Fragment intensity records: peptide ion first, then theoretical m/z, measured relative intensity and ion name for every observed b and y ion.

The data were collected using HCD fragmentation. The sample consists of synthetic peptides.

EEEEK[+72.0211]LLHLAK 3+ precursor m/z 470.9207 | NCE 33
147.113 618 y1
218.150 680 y2
234.650 195 y4^2
259.092 260 b2
291.192 129 y5^2
331.234 591 y3
347.734 264 y6^2
447.792 518 y7^2
468.293 999 y4
512.313 97 y8^2
581.377 954 y5
694.461 641 y6
894.577 201 y7

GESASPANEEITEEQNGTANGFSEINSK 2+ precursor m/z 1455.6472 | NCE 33
147.113 255 y1
234.145 409 y2
274.103 232 b3
348.188 999 y3
461.272 385 y4
590.314 356 y5
677.346 911 y6
881.436 754 y8
995.479 745 y9
1224.585 433 y12
1338.628 373 y13
1825.820 449 y17

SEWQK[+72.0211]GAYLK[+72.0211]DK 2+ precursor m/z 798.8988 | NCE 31
147.113 447 y1
217.082 316 b2
262.140 215 y2
403.161 311 b3
462.256 368 y3
531.220 109 b4
533.793 32 y8^2
575.340 228 y4
597.822 87 y9^2
690.862 21 y10^2
731.336 103 b5
738.403 344 y5
788.357 17 b6
809.440 275 y6
866.462 999 y7
1066.578 689 y8
1194.636 204 y9
1380.716 40 y10

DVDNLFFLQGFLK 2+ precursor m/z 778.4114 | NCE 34
147.113 506 y1
215.103 999 b2
260.197 478 y2
330.130 519 b3
407.265 180 y3
444.173 372 b4
464.287 638 y4
557.257 220 b5
592.345 328 y5
705.429 355 y6
852.498 559 y7
999.566 519 y8